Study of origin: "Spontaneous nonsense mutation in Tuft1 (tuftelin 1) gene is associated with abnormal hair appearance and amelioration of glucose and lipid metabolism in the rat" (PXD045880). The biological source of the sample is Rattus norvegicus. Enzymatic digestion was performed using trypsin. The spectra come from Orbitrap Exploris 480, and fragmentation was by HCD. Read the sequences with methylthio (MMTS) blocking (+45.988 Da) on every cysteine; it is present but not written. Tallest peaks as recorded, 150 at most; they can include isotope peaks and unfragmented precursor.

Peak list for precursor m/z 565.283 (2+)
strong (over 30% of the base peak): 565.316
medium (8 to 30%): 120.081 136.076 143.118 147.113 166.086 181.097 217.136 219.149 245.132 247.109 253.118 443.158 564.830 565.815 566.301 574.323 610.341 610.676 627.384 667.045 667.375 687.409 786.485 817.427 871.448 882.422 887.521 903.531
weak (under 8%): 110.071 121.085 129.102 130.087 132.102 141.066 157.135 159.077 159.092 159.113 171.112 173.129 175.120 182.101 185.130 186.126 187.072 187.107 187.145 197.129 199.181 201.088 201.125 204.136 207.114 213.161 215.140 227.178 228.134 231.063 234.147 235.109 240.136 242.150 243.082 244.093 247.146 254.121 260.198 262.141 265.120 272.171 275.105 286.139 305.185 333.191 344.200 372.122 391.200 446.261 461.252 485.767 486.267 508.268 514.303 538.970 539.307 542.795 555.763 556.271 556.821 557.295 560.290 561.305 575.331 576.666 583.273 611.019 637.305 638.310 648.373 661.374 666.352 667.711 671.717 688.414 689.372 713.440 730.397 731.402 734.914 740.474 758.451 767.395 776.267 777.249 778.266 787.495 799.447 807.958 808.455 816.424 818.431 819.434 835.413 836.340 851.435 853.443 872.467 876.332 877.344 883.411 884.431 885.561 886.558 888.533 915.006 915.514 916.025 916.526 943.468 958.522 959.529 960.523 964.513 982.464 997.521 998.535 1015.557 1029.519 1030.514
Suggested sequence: (pyro)-QMEALQGELK
Est. probability: 99%
Modifications: cyclisation to pyroglutamate on the N-terminus
Elemental formula: C48H80N12O17S
Monoisotopic mass: 1128.5485 Da
Cleavages seen: 7 of 9
Protein: Early endosome antigen 1 (Eea1, A0A8I6AIN6)
Observed mass: 1128.551 Da
Residues whose order the peaks leave open: Q1-M2, G7-E8
Assignments:
- y1, 147.113
- y2, 260.198
- y4, 446.261
- y5, 574.323
- y6, 687.409
- y6^2, 344.200
- y7, 758.451
- b2, 243.082
- b3, 372.122
- b4, 443.158
- y1-H2O, 129.102
- y1-NH3, 130.087
- y5-NH3, 557.295
- p-H2O^2, 556.271
- y5 isotope, 575.331
- y6 isotope, 688.414
Probable co-eluting peptide: LNYILPLER, 2+, precursor 565.83. Ions: y1 175.120, b2 228.134, b3 391.200, y4 514.303, y5 627.384, y6 740.474, y7 903.531